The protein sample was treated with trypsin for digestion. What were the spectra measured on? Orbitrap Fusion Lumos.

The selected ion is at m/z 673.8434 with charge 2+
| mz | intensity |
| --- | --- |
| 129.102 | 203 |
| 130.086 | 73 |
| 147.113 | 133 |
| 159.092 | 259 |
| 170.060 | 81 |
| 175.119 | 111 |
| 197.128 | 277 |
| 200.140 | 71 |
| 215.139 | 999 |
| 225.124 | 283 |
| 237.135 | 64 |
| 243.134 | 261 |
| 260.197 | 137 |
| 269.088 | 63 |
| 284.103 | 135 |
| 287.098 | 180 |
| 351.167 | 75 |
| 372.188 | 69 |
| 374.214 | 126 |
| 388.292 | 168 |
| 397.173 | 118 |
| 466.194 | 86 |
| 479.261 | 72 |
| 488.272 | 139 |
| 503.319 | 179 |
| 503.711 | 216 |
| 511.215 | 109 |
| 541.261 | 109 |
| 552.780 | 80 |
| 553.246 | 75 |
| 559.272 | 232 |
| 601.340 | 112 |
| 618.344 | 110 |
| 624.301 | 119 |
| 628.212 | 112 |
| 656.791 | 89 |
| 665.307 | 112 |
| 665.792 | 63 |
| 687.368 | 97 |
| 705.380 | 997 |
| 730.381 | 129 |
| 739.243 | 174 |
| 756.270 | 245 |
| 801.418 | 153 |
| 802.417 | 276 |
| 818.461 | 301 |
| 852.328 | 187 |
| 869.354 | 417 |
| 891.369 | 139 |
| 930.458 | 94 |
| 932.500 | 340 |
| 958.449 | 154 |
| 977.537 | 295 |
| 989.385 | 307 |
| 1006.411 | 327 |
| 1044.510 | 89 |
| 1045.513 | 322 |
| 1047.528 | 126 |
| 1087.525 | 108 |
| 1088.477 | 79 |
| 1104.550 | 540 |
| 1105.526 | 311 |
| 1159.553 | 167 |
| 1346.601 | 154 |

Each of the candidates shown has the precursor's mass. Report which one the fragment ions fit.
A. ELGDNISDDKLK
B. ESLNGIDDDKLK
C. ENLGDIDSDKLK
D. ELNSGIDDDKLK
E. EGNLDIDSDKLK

Answer: A (ELGDNISDDKLK). Matching the b and y ions to the spectrum gives 12 for A, 5 for B, 6 for C, 8 for D and 6 for E.

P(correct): 99%
Annotation: [(129.102, "y1-H2O"), (130.086, "y1-NH3"), (147.113, "y1"), (215.139, "a2"), (225.124, "b2-H2O"), (243.134, "b2"), (260.197, "y2"), (287.098, "internal GDN"), (388.292, "y3"), (397.173, "b4-H2O"), (503.319, "y4"), (511.215, "b5-H2O"), (552.780, "y10 2+"), (618.344, "y5"), (624.301, "b6-H2O"), (687.368, "y6-H2O"), (705.380, "y6"), (818.461, "y7"), (932.500, "y8"), (1047.528, "y9"), (1087.525, "y10-NH3"), (1104.550, "y10")]